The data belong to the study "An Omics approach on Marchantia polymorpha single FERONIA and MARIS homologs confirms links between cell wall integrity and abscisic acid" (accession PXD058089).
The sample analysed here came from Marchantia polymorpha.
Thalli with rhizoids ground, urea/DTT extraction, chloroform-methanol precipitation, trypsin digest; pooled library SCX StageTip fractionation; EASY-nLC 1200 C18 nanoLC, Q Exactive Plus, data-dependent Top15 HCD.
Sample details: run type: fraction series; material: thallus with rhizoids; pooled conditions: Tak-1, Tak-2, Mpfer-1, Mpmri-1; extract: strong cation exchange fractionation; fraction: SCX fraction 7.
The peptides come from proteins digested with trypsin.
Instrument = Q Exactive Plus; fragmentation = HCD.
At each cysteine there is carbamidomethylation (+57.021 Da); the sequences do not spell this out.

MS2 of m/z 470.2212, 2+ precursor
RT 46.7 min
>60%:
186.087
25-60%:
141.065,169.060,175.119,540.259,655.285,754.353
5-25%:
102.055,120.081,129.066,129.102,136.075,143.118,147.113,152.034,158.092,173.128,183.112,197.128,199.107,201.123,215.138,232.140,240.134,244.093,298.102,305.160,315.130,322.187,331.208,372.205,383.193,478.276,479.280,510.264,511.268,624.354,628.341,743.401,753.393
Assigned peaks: y1+ at 175.119, y2+ at 322.187, y4+ at 540.259, y5+ at 655.285, y6+ at 754.353, b2+ at 186.087, y2-NH3+ at 305.160, b2-NH3+ at 169.060, a2+ at 158.092, Imm-F at 120.081
Potential peptides:
  GQVDSMFR, high, 99%
PTMs: none | Molecular formula: C39H62N12O13S | Calculated mass: 938.4280 Da | Cleavages seen: 5 of 7 | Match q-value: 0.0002 | Observed mass: 938.428 Da | Order taken from the database: G1-Q2, S5-M6